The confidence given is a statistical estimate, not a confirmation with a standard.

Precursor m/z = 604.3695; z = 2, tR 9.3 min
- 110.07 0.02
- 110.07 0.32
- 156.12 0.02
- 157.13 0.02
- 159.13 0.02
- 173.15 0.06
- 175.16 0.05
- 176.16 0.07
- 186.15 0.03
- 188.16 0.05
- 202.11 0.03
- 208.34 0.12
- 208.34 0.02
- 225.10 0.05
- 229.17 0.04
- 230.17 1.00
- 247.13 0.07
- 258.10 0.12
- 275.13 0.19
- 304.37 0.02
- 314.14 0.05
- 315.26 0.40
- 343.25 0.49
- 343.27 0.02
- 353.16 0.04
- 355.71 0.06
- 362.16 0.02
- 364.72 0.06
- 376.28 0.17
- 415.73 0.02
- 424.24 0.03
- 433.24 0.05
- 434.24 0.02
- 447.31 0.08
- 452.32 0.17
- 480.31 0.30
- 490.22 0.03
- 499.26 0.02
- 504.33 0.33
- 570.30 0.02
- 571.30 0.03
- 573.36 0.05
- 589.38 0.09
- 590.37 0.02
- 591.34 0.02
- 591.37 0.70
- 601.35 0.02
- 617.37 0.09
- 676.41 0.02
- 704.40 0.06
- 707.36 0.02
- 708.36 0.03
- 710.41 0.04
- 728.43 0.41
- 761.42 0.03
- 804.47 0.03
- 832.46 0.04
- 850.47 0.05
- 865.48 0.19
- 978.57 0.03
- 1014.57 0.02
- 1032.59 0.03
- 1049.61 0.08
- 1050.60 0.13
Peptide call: (tmt)-IHHSGAK(tmt)
Estimated confidence: 0.99
Chemical formula: C48[13C]8H92N14[15N]2O13 | Cleavages seen: 6 of 6 | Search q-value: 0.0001 | Protein: T-complex protein 1 subunit eta (CCT7, Q99832) | Protein positions: 281-287 | Observed mass: 1206.724 Da | Residues whose order the peaks leave open: none
Assignments: 376.28 -> y1 | 447.31 -> y2 | 504.33 -> y3 | 591.37 -> y4 | 728.43 -> y5 | 364.72 -> y5 2+ | 865.48 -> y6 | 433.24 -> y6 2+ | 343.25 -> b1 | 480.31 -> b2 | 617.37 -> b3 | 704.40 -> b4 | 761.42 -> b5 | 832.46 -> b6 | 573.36 -> y4-H2O | 710.41 -> y5-H2O | 355.71 -> y5-H2O 2+ | 424.24 -> y6-H2O 2+ | 315.26 -> a1 | 452.32 -> a2 | 589.38 -> a3 | 676.41 -> a4 | 804.47 -> a6 | 225.10 -> int. HS | 247.13 -> int. HH-CO | 275.13 -> int. HH | 353.16 -> int. HSGA | 362.16 -> int. HHS | 110.07 -> imm. H | 230.17 -> tag ion

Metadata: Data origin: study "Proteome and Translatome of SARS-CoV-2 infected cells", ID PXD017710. The material is from Homo sapiens. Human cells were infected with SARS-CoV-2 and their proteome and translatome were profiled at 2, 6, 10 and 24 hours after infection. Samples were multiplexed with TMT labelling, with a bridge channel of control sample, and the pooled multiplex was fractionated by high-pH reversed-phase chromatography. Sample details: run type: fraction series; material: cells; fraction: 8. enzyme=trypsin. Precursors were fragmented using HCD; instrument: Q Exactive HF.